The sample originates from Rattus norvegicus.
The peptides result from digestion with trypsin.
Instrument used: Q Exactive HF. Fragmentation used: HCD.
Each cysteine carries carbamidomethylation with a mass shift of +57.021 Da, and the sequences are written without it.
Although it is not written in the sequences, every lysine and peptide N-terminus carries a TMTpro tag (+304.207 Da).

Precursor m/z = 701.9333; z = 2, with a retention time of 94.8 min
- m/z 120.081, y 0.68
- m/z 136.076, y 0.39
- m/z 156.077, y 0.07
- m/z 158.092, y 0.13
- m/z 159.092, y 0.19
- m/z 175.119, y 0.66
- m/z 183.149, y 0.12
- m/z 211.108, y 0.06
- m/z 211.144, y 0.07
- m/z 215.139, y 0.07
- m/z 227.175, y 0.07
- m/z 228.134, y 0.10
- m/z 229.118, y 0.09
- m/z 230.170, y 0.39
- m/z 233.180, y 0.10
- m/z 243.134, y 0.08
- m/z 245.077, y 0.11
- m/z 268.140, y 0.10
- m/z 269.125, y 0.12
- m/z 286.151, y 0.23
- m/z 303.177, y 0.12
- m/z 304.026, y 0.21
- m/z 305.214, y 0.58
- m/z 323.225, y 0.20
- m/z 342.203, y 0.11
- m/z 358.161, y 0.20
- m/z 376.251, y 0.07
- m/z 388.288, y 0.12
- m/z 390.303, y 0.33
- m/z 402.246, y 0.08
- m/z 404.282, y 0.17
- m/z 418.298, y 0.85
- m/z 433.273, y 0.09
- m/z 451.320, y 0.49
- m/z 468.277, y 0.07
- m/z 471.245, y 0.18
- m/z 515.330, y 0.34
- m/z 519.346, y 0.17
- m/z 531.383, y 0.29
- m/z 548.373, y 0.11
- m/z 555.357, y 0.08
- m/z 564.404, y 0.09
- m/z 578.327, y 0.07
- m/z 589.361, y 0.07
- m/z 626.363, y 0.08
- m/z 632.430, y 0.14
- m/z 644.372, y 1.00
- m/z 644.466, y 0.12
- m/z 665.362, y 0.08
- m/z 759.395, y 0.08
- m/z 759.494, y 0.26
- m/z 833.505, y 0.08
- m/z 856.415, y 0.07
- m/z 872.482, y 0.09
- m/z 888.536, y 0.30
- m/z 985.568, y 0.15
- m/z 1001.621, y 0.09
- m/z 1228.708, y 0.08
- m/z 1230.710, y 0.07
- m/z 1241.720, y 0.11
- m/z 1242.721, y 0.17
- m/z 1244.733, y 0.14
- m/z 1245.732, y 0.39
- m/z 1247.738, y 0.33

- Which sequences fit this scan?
  1. IILDELVQR, confident, 99%

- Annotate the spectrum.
  158.092,y(1)-NH3
175.119,y(1)
215.139,int(EL-CO)
227.175,int(IL)
228.134,int(VQ)
229.118,int(LD)
243.134,int(EL)
245.077,int(DE)
286.151,y(2)-NH3
303.177,y(2)
305.214,whole tag
342.203,int(ILD)
358.161,int(LDE)
390.303,a(1)
402.246,y(3)
418.298,b(1)
471.245,int(ILDE)
515.330,y(4)
531.383,b(2)
626.363,y(5)-H2O
644.372,y(5)
644.466,b(3)
759.395,y(6)
759.494,b(4)
872.482,y(7)
888.536,b(5)
985.568,y(8)
1001.621,b(6)